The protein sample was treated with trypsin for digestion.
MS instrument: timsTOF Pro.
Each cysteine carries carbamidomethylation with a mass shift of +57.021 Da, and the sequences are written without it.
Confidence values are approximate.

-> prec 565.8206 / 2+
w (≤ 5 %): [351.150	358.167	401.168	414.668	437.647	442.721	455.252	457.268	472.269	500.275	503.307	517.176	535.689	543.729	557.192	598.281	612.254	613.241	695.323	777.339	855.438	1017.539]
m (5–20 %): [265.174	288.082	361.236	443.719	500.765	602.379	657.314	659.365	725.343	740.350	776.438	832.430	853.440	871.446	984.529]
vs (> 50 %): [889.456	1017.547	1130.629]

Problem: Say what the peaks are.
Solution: 288.082 = GDD internal, 361.236 = y3, 472.269 = y4-NH3, 500.275 = y9-H2O++, 500.765 = y9-NH3++, 602.379 = y5, 832.430 = y7, 853.440 = b8-H2O, 871.446 = b8, 889.456 = y8, 984.529 = b9, 1017.547 = y9, 1130.629 = precursor

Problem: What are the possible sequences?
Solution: LKGDDLQTIK (secure, 99%)

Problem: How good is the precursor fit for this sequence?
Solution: The calculated m/z is 565.8244, so the error is -6.8 ppm.

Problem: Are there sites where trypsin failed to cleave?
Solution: Missed sites: 1, after K2.

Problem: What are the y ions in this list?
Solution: y3, y5, y7, y8 and y9.